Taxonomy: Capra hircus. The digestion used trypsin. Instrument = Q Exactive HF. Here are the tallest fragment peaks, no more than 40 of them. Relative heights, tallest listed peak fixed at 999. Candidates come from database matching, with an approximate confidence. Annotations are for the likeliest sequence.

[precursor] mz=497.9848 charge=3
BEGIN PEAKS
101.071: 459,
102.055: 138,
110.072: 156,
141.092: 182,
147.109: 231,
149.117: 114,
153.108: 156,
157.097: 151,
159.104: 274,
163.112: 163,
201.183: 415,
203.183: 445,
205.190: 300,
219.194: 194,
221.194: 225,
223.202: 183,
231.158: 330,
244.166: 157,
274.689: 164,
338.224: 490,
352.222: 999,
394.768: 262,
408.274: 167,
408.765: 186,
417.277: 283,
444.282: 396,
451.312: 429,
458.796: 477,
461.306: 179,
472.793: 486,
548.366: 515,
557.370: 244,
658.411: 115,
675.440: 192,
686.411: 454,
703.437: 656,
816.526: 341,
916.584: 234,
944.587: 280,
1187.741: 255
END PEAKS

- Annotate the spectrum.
  b3(2+) 352.222, b3 703.437, y2 548.366, b5(2+) 472.793, imm. Q 101.071, b3-NH3 686.411, y1 451.312, b4 816.526, b1(2+) 231.158, b5 944.587, b2-NH3 557.370, a5 916.584, a3 675.440, b4(2+) 408.765, b1 461.306, y2(2+) 274.689, imm. E 102.055

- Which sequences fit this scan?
  [iTRAQ8plex]-RIEIQPK[iTRAQ8plex]
Probability correct: 0.99
Other possibilities: -

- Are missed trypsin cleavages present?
  Total missed: 1 (after R1).

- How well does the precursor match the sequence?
  Using the theoretical m/z of 497.9871, one obtains an error of -4.6 ppm.

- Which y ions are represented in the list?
  y1 and y2.

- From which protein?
  Coatomer subunit beta' (COPB2, A0A452FMD3), residues 460 to 466 (other genes whose proteins hold it: 2).